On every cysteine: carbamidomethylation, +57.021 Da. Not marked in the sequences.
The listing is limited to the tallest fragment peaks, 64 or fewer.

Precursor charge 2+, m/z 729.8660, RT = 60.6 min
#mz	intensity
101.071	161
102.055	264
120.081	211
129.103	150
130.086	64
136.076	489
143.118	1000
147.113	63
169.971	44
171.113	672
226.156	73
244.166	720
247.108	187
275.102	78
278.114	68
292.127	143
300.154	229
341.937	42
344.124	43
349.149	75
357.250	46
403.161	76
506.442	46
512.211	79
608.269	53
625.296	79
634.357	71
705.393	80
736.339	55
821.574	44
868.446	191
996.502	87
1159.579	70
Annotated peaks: immonium Q 101.07 | immonium E 102.06 | y1-H2O 129.10 | y1-NH3 130.09 | immonium Y 136.08 | a2 143.12 | y1 147.11 | b2 171.11 | y2-H2O 226.16 | y2 244.17 | internal YN 278.11 | internal YQ 292.13 | b3 300.15 | internal AYN 349.15 | y3 357.25 | internal YAYN 512.21 | y5 634.36 | y6 705.39 | y9 1159.58
Match: GLEYQYAYNIPK [near certain, 99%]
Modified residues: none
Calculated monoisotopic mass: 1457.7191 Da
Share of listed intensity explained: 79%
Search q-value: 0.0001
Measured neutral mass: 1457.717 Da
Order not fixed by the main ion series: G1-L2, Y4-Y6, Y8-N9

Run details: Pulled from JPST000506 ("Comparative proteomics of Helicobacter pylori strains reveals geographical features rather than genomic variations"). Sample details: organism: Helicobacter pylori. The peptides result from digestion with trypsin.